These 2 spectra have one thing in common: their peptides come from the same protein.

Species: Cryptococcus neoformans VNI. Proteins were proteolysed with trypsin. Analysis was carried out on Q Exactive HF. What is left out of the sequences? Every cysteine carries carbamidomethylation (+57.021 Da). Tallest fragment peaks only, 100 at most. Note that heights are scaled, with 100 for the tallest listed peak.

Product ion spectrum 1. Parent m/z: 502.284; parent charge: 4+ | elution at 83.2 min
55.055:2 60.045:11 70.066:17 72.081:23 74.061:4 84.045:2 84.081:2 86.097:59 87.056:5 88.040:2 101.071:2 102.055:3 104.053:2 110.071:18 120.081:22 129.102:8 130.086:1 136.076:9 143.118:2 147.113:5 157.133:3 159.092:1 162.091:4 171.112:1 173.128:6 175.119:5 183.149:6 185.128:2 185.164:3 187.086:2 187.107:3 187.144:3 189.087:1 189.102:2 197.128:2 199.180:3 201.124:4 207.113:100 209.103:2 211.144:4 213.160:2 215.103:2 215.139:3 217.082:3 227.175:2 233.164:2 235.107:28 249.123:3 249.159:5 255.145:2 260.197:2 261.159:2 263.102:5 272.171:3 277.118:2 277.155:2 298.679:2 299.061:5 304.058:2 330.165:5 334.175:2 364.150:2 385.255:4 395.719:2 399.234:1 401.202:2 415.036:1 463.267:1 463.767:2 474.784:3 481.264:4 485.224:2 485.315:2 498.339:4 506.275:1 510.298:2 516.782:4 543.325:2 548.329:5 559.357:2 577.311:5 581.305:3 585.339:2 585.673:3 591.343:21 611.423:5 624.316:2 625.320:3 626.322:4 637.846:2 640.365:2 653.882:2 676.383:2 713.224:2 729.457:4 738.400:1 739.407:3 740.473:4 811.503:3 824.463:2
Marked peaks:
y1 +R	175.12
y2 +P	272.17
y3 +I	385.26
y4 +I	498.34
y5 +L	611.42
y6 +E	740.47
y7 +A	811.50
y8^2 +H	474.78
y9^2 +A	510.30
y15^3	548.33
y16^3 +E	591.34
y17^3 +F	640.37
b2 +SF	235.11
b3 +E	364.15
y2-NH3	255.15
b12-NH3^2	625.32
a1	60.05
a2	207.11
int VA-CO	143.12
int VA	171.11
int IP-CO	183.15
int LI-CO	199.18
int AH	209.10
int IP	211.14
int LI	227.18
int FE-CO	249.12
int FE	277.12
int EIR	399.23
immonium P	70.07
immonium V	72.08
immonium T	74.06
immonium E-H2O	84.05
immonium L/I	86.10
immonium E	102.06
immonium H	110.07
immonium F	120.08
Call: SFEIRPTGVAHAELIIPR (99%)

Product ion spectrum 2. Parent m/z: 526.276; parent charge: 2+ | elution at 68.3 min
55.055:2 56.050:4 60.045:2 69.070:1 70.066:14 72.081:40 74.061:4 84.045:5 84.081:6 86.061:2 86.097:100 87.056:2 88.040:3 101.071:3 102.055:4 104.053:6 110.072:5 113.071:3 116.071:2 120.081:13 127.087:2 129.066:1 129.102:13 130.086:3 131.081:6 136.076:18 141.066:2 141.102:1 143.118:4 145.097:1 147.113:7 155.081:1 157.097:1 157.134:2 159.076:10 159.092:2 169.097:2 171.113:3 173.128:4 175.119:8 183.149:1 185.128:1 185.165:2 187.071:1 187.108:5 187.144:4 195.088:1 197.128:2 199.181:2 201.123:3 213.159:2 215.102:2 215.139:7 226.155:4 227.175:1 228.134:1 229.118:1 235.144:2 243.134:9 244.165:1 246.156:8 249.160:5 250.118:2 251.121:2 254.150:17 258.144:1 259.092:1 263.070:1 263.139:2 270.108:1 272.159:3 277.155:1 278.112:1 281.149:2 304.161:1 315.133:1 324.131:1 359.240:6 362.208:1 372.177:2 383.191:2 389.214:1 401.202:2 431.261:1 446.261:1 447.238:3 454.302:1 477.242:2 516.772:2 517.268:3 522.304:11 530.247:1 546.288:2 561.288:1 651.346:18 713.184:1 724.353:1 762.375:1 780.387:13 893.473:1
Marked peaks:
y1 +R	175.12
y2 +A	246.16
y3 +L	359.24
y4 +Y	522.30
y5 +E	651.35
y6 +E	780.39
y7 +I	893.47
y7^2	447.24
b2 +GT	159.08
b3 +I	272.16
b4 +E	401.20
b5 +E	530.25
y6-H2O	762.38
b2-H2O	141.07
b3-H2O	254.15
b4-H2O	383.19
a2	131.08
a3	244.17
prec-H2O^2	517.27
int LA-CO	157.13
int LA	185.13
int TI-CO	187.14
int TI-H2O	197.13
int TI	215.14
int IE	243.13
int YL-CO	249.16
int EE	259.09
int YL	277.16
int IEE	372.18
immonium T	74.06
immonium E-H2O	84.05
immonium L/I	86.10
immonium E	102.06
immonium Y	136.08
Call: GTIEEYLAR (99%)

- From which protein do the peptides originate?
  Oxysterol-binding protein (CNAG_04151, J9VU20).

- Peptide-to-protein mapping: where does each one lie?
  GTIEEYLAR (786-794), SFEIRPTGVAHAELIIPR (950-967).

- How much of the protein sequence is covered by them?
  Covered: 27 of 1228 residues = 2%.